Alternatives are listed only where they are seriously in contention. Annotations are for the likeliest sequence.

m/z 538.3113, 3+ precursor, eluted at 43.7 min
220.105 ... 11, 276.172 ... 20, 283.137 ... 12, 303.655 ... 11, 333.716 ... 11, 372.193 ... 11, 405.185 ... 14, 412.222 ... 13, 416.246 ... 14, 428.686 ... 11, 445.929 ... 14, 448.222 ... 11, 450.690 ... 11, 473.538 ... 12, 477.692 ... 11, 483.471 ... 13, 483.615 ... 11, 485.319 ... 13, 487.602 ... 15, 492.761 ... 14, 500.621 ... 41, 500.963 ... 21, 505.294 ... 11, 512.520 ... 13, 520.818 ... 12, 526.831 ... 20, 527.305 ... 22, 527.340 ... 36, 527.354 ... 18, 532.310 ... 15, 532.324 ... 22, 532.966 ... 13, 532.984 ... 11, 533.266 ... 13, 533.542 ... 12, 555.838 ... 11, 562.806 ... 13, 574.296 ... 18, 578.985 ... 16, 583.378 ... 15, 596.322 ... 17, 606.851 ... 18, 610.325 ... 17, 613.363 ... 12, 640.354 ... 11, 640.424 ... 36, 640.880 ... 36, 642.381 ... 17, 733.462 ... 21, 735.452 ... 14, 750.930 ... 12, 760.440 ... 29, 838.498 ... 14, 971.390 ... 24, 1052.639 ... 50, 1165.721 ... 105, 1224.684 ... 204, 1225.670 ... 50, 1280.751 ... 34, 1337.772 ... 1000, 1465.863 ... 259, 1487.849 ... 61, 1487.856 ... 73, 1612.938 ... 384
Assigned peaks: y12 = 1465.863, b10 = 1224.684, b11 = 1337.772, b3-NH3 = 372.193, prec-H2O³⁺ = 532.310
Suggested sequence: FQLHLKNIETLEK (0.25) or another sequence or form (0.75)

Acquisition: Biological source: Chryseobacterium nematophagum. Sample conditions: material: culture supernatant (secreted proteins); time: overnight culture; extract: TCA precipitation. Proteolysis was carried out with trypsin. MS/MS acquired on timsTOF HT.